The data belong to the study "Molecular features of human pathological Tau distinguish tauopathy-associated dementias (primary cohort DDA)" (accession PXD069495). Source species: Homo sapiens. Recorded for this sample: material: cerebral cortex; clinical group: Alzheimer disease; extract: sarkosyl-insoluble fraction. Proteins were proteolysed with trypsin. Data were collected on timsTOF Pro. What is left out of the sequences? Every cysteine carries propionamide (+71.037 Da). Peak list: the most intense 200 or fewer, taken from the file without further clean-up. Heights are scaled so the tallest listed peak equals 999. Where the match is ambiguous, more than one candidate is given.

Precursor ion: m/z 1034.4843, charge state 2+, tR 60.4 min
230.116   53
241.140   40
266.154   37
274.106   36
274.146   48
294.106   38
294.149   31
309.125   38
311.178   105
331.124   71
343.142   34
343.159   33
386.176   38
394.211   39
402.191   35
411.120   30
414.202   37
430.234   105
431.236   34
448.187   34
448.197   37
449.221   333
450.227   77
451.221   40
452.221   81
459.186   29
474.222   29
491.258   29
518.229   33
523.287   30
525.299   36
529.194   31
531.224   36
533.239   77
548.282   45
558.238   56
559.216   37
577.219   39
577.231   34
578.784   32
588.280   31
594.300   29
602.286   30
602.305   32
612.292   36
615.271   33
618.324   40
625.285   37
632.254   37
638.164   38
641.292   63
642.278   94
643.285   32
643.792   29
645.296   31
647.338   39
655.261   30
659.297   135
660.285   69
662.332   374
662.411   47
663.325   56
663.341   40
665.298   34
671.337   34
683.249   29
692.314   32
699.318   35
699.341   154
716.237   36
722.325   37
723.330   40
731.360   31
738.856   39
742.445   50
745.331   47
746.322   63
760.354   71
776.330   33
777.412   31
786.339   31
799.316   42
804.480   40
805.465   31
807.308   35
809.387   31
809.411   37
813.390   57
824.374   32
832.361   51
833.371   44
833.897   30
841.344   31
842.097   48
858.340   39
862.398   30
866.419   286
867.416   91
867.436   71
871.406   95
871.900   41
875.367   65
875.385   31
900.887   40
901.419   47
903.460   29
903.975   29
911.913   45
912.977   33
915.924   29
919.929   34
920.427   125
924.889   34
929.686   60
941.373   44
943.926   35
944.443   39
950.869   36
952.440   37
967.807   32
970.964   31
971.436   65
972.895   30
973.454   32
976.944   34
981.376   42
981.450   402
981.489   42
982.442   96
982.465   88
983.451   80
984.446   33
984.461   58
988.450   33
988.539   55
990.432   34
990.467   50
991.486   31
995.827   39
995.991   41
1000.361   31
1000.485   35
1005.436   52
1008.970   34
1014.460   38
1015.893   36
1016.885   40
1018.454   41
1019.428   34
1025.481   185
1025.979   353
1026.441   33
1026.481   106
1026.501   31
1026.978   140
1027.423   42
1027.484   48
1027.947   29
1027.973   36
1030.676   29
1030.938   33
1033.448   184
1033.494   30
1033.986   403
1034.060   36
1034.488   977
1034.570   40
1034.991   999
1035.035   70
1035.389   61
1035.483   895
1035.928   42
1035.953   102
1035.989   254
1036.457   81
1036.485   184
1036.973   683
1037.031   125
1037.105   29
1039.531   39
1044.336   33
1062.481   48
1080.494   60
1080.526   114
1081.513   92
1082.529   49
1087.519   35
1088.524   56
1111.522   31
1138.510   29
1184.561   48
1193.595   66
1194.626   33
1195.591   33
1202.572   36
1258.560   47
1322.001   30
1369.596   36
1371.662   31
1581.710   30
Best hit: QTVTGGDSEIVDGFNVCQK (confidence 0.99)
PTMs: only the fixed ones
Share of listed intensity explained: 39%
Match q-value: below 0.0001
Protein: Gamma-butyrobetaine dioxygenase (BBOX1, O75936)
Residues: 222-240
Organism: Homo sapiens
Measured neutral mass: 2066.954 Da
Peak assignments: 230.116 -> b2, 311.178 -> b3-H2O, 331.124 -> int(TGGD), 430.234 -> b4, 431.236 -> b4 isotope, 449.221 -> y3, 450.227 -> y3 isotope, 548.282 -> y4, 641.292 -> b7-H2O, 642.278 -> b7-NH3, 643.285 -> b7-NH3 isotope, 645.296 -> y5-NH3, 659.297 -> b7, 662.332 -> y5, 663.341 -> y5 isotope, 746.322 -> b8, 809.411 -> y6, 858.340 -> b9-NH3, 866.419 -> y7, 867.416 -> y7 isotope, 875.367 -> b9, 919.929 -> y17(2+), 971.436 -> b10-NH3, 981.450 -> y8, 988.450 -> b10, 1025.481 -> p-H2O(2+), 1025.979 -> p-NH3(2+), 1026.481 -> p-NH3(2+) isotope, 1026.978 -> p-NH3(2+) 2nd isotope, 1027.484 -> p-NH3(2+) 3rd isotope, 1034.488 -> p(2+), 1034.991 -> p(2+) isotope, 1080.526 -> y9, 1087.519 -> b11, 1184.561 -> b12-H2O, 1193.595 -> y10, 1202.572 -> b12, 1581.710 -> y14